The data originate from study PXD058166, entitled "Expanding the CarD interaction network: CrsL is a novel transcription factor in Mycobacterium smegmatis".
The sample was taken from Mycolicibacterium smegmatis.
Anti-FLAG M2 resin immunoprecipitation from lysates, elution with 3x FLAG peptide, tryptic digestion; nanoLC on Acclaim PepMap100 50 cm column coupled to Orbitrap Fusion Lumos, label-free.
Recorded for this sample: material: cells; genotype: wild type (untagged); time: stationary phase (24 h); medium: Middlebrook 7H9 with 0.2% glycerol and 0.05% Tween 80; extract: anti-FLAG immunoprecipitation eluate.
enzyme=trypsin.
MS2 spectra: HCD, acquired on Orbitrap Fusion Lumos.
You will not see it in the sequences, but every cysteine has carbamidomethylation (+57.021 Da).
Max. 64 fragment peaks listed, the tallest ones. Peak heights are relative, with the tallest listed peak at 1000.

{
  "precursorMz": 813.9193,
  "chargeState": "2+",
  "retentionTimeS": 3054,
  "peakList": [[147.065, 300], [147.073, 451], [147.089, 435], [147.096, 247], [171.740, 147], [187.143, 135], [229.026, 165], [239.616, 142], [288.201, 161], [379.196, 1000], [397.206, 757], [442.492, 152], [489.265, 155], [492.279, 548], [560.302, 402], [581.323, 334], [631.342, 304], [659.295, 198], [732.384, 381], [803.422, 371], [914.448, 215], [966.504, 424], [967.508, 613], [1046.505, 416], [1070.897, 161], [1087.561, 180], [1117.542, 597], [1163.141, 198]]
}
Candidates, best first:
  (pyro)-QALTLADQATAAGDVAK - very high
PTMs: cyclisation to pyroglutamate on the N-terminus
Share of listed intensity explained: 57%
Backbone bonds with an ion: 8 of 16
Order not shown by the fragments: Q1-T4, D7-Q8, G13-K17
Assigned peaks: 489.265: y5, 560.302: y6 +A, 631.342: y7 +A, 732.384: y8 +T, 803.422: y9 +A, 1046.505: y11 +DQ, 1117.542: y12 +A, 397.206: b4, 581.323: b6 +LA, 914.448: y10-NH3, 379.196: b4-H2O, 492.279: b5-H2O